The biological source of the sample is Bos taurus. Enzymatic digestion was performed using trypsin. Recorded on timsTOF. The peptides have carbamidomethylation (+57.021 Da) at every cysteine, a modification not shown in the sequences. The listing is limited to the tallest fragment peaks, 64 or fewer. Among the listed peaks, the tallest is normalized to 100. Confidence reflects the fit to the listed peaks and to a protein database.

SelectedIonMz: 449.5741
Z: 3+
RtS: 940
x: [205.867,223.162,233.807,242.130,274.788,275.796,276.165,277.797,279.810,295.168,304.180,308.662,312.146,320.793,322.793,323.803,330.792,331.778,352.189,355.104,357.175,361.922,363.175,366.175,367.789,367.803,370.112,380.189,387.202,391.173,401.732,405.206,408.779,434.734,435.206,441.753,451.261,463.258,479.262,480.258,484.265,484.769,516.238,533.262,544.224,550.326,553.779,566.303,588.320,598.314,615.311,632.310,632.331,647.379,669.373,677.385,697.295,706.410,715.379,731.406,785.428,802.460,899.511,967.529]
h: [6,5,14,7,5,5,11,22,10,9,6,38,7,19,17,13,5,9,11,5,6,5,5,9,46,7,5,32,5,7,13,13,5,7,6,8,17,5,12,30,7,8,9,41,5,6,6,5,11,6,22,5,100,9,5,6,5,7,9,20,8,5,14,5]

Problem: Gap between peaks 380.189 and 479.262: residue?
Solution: The gap is 99.073, which matches valine (V), residue mass 99.068.

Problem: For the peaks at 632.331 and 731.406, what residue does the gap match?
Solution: The observed gap, 99.075, agrees with the residue mass of valine (V), 99.068.

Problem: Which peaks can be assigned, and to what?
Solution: 276.165 is y2 +TR | 405.206 is y3 +E | 533.262 is y4 +Q | 632.331 is y5 +V | 731.406 is y6 +V | 434.734 is y7^2+ +H | 967.529 is y8 +V | 484.265 is y8^2+ | 380.189 is b3 +HIE | 479.262 is b4 +V | 308.662 is b5^2+ +H | 715.379 is b6 +V | 387.202 is y3-H2O | 516.238 is y4-NH3 | 615.311 is y5-NH3 | 598.314 is b5-H2O | 352.189 is a3 | 451.261 is a4 | 357.175 is internal-VQE | 366.175 is internal-EVH | 484.769 is y8^2+ isotope

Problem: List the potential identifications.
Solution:
1. HIEVHVVQETR, probability 99%

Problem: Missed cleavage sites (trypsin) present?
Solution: No.

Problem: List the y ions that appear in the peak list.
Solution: y2, y3, y4, y5, y6, y7 and y8.

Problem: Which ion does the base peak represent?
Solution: At m/z 632.331: y5, corresponding to the last 5 residues (VQETR), charge 1+.

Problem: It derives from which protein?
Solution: C-Jun-amino-terminal kinase-interacting protein 4 (SPAG9, A0A3Q1NAH5), residues 302 to 312.